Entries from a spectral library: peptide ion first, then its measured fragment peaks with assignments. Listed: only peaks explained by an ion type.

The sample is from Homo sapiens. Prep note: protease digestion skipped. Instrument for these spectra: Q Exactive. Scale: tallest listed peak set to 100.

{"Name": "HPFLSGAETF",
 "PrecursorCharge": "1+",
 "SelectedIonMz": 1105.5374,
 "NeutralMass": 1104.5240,
 "peakList": [[235.118,7,"b2"],[345.140,2,"SGAE internal"],[358.214,1,"PFL internal"],[382.188,2,"b3"],[495.271,3,"b4"],[564.290,1,"b5-H2O"],[573.299,2,"PFLSGA internal"],[582.303,2,"b5"],[706.338,2,"y7-H2O"],[710.362,4,"b7"],[724.351,2,"y7"],[821.396,5,"b8-H2O"],[839.404,7,"b8"],[871.415,8,"y8"],[922.436,2,"b9-H2O"],[940.449,6,"b9"],[968.473,20,"y9"],[1087.521,100,"prec-H2O"]]}
Probability correct: 0.99

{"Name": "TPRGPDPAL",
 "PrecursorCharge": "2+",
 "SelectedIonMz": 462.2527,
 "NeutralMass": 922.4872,
 "peakList": [[132.102,8,"y1"],[141.102,4,"PA-CO internal"],[169.097,7,"PA internal"],[203.139,3,"y2"],[254.161,2,"PR internal"],[300.192,11,"y3"],[523.262,14,"PRGPD internal"],[606.300,31,"b6-H2O"],[624.310,100,"b6"],[703.353,18,"b7-H2O"],[721.363,26,"b7"],[725.400,2,"y7"],[764.405,14,"a8"],[792.399,37,"b8"]]}
Probability correct: 0.99

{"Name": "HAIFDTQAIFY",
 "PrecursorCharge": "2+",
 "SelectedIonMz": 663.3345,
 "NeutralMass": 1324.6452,
 "peakList": [[136.075,25,"immonium Y"],[182.081,22,"y1"],[304.175,3,"b3-H2O"],[322.187,4,"b3"],[329.149,27,"y2"],[334.163,6,"b6-H2O²⁺"],[343.170,4,"b6²⁺"],[407.199,7,"b7²⁺"],[667.320,6,"b6-H2O"],[685.330,6,"b6"],[795.377,22,"b7-H2O"],[813.390,28,"b7"],[856.430,8,"a8"],[884.426,100,"b8"],[969.516,8,"a9"],[997.510,31,"b9"]]}
Probability correct: 0.99

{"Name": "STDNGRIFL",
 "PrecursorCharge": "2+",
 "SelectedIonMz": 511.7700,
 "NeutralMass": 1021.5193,
 "peakList": [[132.102,6,"y1"],[161.092,14,"a2"],[171.076,8,"b2-H2O"],[189.087,14,"b2"],[279.170,8,"y2"],[286.102,4,"b3-H2O"],[443.199,3,"DNGR internal"],[605.377,17,"y5"],[614.251,5,"b6-NH3"],[631.282,13,"b6"],[702.396,3,"y6-NH3"],[716.364,9,"a7"],[719.419,49,"y6"],[727.341,4,"b7-NH3"],[744.363,15,"b7"],[816.436,3,"y7-H2O"],[817.419,8,"y7-NH3"],[834.445,100,"y7"],[863.437,8,"a8"],[874.409,3,"b8-NH3"],[891.432,10,"b8"],[935.501,3,"y8"]]}
Probability correct: 0.99